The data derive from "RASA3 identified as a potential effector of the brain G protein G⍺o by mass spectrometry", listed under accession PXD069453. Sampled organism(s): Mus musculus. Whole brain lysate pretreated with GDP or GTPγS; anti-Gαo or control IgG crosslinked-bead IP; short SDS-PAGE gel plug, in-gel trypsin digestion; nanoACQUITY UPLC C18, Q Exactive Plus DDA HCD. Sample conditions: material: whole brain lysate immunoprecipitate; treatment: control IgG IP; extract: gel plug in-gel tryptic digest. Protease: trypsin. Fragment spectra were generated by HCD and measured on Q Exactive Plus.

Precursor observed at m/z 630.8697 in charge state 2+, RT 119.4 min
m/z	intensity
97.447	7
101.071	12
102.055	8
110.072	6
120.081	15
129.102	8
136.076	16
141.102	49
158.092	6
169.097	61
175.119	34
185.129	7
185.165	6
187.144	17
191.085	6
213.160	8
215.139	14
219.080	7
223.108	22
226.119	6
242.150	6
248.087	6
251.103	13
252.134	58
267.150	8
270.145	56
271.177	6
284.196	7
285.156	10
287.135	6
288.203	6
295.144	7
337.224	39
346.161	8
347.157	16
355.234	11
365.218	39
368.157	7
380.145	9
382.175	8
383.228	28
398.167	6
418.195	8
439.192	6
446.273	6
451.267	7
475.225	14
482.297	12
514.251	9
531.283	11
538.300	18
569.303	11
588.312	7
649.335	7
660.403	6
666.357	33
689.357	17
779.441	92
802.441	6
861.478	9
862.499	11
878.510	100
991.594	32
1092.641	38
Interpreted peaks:
mz,ion
175.119,y1
288.203,y2
451.267,y3
538.300,y4
666.357,y5
779.441,y6
878.510,y7
991.594,y8
1092.641,y9
169.097,b2
270.145,b3
383.228,b4
482.297,b5
158.092,y1-NH3
271.177,y2-NH3
649.335,y5-NH3
861.478,y7-NH3
252.134,b3-H2O
365.218,b4-H2O
141.102,a2
242.150,a3
355.234,a4
185.165,IV-CO internal
187.144,TI-CO internal
213.160,IV internal
215.139,TI internal
223.108,SY-CO internal
251.103,SY internal
101.071,imm. Q
136.076,imm. Y
Likeliest peptide: (+26.02)-AATIVIQSYLR (85%); or something else (15%)
Matched intensity: 72% | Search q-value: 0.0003 | Species: Mus musculus | Order not shown by the fragments: A1-A2